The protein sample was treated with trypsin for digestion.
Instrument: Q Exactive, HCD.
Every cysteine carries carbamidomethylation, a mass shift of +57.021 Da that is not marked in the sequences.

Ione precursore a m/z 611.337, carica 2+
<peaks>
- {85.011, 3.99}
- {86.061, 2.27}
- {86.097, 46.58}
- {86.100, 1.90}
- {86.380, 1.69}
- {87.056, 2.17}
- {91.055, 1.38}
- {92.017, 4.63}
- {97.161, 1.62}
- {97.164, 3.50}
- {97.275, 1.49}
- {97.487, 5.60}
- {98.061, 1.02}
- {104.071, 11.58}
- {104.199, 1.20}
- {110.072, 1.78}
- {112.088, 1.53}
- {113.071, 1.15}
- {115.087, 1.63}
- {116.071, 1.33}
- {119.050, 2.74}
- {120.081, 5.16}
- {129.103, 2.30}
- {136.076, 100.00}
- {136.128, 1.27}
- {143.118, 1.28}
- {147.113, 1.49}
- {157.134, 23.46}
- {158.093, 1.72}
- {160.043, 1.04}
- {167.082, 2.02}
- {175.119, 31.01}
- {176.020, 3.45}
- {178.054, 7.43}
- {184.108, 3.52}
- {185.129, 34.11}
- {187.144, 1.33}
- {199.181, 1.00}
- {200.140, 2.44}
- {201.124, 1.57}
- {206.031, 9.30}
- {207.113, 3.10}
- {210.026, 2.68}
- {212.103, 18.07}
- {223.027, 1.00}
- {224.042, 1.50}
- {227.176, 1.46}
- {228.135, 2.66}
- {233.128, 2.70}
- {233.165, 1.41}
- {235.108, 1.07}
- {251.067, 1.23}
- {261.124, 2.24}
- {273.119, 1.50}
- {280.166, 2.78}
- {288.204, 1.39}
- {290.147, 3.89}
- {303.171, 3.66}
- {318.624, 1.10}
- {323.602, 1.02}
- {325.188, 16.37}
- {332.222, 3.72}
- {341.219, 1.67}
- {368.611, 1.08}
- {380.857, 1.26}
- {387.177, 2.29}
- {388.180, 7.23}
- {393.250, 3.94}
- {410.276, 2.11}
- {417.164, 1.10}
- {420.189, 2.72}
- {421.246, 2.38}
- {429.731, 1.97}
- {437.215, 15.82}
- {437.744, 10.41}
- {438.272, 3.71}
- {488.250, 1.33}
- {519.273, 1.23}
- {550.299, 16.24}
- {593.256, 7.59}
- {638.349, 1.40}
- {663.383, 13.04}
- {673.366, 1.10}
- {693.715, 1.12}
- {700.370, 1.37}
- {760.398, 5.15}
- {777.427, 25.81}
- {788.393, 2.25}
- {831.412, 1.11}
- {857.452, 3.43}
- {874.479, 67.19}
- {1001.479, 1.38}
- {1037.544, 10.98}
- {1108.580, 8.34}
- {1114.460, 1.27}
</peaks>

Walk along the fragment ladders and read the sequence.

Precursor record: m/z 611.337 | charge 2+ | neutral mass 1220.659 Da.

y ions, from the C-terminus, starting at water plus a proton (19.018):
y1 175.119: +156.101 = R
y2 290.147: +115.028 = D
y3 437.215: +147.068 = F
y4 550.299: +113.084 = L/I
y5 663.383: +113.084 = L/I
y6 777.427: +114.044 = N
y7 874.479: +97.052 = P
y8 1037.544: +163.065 = Y
y9 1108.580: +71.036 = A
From the last y ion to the intact peptide (MH+): 113.09 = L/I

The peptide comes out as IAYPNLLFDR, calculated mass 1220.655 Da. The ladders do not distinguish L from I.

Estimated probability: 0.99
Assigned peaks: 86.10 is imm. L/I, 87.06 is imm. N, 112.09 is imm. R-NH3, 120.08 is imm. F, 136.08 is imm. Y, 157.13 is a2, 158.09 is y1-NH3, 175.12 is y1, 184.11 is int PN-CO, 185.13 is b2, 199.18 is int LL-CO, 200.14 is int NL-CO, 207.11 is int AY-CO, 212.10 is int PN, 227.18 is int LL, 228.14 is int NL, 233.13 is int YP-CO, 235.11 is int AY, 261.12 is int YP, 273.12 is y2-NH3, 290.15 is y2, 325.19 is int PNL, 341.22 is int NLL, 420.19 is y3-NH3, 437.22 is y3, 437.74 is y7++, 438.27 is int PNLL, 488.25 is int YPNL, 519.27 is y8++, 550.30 is y4, 663.38 is y5, 700.37 is int PNLLFD, 760.40 is y6-NH3, 777.43 is y6, 857.45 is y7-NH3, 874.48 is y7, 1037.54 is y8, 1108.58 is y9